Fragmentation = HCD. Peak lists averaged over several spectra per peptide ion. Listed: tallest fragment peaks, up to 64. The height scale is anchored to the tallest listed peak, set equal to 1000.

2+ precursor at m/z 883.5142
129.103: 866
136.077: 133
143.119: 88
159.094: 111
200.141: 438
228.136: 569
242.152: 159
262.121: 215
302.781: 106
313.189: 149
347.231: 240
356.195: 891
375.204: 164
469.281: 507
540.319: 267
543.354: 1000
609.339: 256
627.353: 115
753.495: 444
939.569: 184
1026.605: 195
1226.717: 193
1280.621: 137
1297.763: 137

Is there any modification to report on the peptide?
Yes, it carries carbamidomethylation on the N-terminus.

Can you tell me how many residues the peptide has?
Number of residues: 16.

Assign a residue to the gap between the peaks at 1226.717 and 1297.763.
With a residue mass of 71.037, alanine (A) matches the gap of 71.046.

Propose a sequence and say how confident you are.
1. (cam)-VAQLASLSWPIPVSLK, high

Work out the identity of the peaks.
- 543.35: y5
- 356.20: b3
- 129.10: a1
- 228.14: b2
- 469.28: b4
- 753.50: y7
- 200.14: a2
- 540.32: b5
- 609.34: b6-H2O
- 347.23: y3
- 1026.61: y9
- 1226.72: y11
- 939.57: y8
- 242.15: internal QL
- 313.19: internal AQL
- 1297.76: y12
- 627.35: b6
- 159.09: immonium W

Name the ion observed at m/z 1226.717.
Ion y11 is the peak at m/z 1226.717: the last 11 residues (SLSWPIPVSLK), charge 1+.

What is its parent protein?
Anhydro-N-acetylmuramic acid kinase (anmK, P77570), residues 30 to 45.